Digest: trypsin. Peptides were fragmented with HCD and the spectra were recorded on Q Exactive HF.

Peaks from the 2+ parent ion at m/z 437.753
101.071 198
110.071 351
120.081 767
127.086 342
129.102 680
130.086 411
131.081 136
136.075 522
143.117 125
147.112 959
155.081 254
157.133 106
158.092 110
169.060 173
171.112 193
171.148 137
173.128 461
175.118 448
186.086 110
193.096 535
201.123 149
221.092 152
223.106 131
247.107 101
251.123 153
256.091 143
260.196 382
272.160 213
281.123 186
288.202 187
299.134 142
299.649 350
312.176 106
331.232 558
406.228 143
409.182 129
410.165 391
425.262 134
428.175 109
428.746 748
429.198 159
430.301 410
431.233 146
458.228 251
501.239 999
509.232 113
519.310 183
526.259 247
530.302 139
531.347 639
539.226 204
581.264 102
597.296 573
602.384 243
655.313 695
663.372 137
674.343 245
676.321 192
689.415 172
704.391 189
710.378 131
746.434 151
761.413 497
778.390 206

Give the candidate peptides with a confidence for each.
QGSATVALK
Probability correct: 99%
Runners-up: none in contention

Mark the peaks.
147.112	y1
260.196	y2
331.232	y3
430.301	y4
531.347	y5
602.384	y6
689.415	y7
746.434	y8
186.086	b2
129.102	y1-H2O
130.086	y1-NH3
169.060	b2-NH3
256.091	b3-NH3
428.175	b5-NH3
526.259	b6-H2O
597.296	b7-H2O
710.378	b8-H2O
101.071	a1
158.092	a2
428.746	parent-H2O++
272.160	ATV internal

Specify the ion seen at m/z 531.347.
That's y5 at m/z 531.347, in other words the last 5 residues (TVALK), charge 1+.